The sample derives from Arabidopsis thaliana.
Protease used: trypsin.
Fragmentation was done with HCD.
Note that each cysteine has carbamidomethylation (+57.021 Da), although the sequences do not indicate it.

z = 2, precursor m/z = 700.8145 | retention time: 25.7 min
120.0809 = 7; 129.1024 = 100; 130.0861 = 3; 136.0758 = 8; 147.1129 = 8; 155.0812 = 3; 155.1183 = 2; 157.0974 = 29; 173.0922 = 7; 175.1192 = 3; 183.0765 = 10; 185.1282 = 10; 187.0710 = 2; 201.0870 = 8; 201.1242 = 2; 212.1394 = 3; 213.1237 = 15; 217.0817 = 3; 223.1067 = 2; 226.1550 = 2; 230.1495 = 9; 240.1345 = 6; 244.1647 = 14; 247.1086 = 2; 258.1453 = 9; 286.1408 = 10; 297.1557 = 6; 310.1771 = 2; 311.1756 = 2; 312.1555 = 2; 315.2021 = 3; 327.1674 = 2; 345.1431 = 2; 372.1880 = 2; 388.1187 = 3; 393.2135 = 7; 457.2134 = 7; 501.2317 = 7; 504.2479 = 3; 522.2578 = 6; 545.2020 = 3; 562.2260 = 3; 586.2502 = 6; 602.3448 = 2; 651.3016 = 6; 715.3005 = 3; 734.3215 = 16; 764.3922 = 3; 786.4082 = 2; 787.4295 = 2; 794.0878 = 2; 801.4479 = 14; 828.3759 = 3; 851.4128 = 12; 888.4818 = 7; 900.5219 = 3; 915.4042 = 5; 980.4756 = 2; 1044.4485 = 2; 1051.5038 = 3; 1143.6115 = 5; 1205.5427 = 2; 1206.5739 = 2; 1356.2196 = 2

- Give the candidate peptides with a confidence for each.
  GVEAESIEEM(ox)YK (99%)

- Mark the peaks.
  147.11 [y1+], 310.18 [y2+], 457.21 [y3+], 586.25 [y4+], 715.30 [y5+], 828.38 [y6+], 915.40 [y7+], 1044.45 [y8+], 157.10 [b2+], 286.14 [b3+], 130.09 [y1-NH3+], 393.21 [y3-CH4SO+], 522.26 [y4-CH4SO+], 651.30 [y5-CH4SO+], 851.41 [y7-CH4SO+], 129.10 [a2+], 258.15 [a3+], 173.09 [EA-CO internal], 183.08 [EA-H2O internal], 201.09 [EA internal], 201.12 [SI internal], 217.08 [ES internal], 136.08 [Y immonium]

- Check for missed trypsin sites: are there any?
  No missed cleavages.